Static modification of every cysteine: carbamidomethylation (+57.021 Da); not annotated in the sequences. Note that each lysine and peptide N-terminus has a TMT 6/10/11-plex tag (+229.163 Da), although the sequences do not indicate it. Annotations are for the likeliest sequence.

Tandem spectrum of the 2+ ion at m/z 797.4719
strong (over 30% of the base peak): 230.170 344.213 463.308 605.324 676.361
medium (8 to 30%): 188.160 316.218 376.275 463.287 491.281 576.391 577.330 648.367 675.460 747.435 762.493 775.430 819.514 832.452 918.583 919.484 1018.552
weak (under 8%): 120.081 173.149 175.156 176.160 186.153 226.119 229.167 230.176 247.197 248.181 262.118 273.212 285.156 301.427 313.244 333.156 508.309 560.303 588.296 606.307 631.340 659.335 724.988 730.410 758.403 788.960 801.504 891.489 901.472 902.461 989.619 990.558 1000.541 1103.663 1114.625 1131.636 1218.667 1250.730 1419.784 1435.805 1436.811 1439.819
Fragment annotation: y1 = 376.275 | y2 = 463.308 | y3 = 576.391 | y4 = 675.460 | y5 = 762.493 | y6 = 819.514 | y7 = 918.583 | y8 = 989.619 | y9 = 1103.663 | y10 = 1250.730 | b1 = 344.213 | b2 = 491.281 | b3 = 605.324 | b4 = 676.361 | b5 = 775.430 | b6 = 832.452 | b7 = 919.484 | b8 = 1018.552 | b9 = 1131.636 | b10 = 1218.667 | y6-H2O = 801.504 | b3-NH3 = 588.296 | b4-NH3 = 659.335 | b5-NH3 = 758.403 | b7-H2O = 901.472 | b7-NH3 = 902.461 | b8-H2O = 1000.541 | a1 = 316.218 | a2 = 463.287 | a3 = 577.330 | a4 = 648.367 | a5 = 747.435 | a7 = 891.489 | a8 = 990.558 | parent-NH3 2+ = 788.960 | internal FN = 262.118 | internal NAV = 285.156 | internal FNA = 333.156 | immonium F = 120.081 | intact tag = 230.170
Best match: NFNAVGSVLSK
Reliability: secure
Elemental formula: C66[13C]8H122N16[15N]2O20 | Monoisotopic mass: 1592.9292 Da | Cleavages seen: 10 of 10 | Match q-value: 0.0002 | From protein: Vacuolar protein sorting-associated protein 33A (Vps33a, Q9D2N9) | Residues: 305-315 | Measured neutral mass: 1592.929 Da

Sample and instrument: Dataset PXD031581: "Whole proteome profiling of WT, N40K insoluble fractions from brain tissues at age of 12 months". Biological source: Mus musculus. Sample details: run type: fraction series; material: hippocampus; time: 12 months of age; extract: RIPA-insoluble fraction (8 M urea, 2% SDS); tmt mix: wild type and N40K transgenic; fraction: 28. The digest was prepared with trypsin. These are HCD spectra acquired on Q Exactive HF.